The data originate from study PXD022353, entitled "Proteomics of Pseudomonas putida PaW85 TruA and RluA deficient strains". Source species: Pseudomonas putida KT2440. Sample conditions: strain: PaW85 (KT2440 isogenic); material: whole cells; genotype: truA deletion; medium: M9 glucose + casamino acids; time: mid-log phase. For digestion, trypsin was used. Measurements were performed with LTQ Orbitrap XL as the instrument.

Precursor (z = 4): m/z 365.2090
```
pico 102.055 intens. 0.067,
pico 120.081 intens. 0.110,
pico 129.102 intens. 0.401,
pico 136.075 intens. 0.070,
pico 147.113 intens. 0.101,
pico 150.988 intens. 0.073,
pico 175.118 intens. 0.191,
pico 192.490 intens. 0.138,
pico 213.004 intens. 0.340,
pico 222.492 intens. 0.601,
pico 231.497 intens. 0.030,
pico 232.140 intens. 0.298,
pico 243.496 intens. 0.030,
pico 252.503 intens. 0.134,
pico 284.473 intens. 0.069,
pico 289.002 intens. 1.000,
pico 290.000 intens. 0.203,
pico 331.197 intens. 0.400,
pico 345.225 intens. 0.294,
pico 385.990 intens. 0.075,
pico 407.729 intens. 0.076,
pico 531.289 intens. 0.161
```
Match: KLKMESPIGELGR
How sure: 45%
Not ruled out: KLKMESPLGELGR, probability 45%
Measured neutral mass: 1456.807 Da
Annotated peaks, taking the likeliest candidate: 175.118 (y1), 232.140 (y2), 345.225 (y3), 531.289 (y5), 407.729 (b7++), 102.055 (immonium E)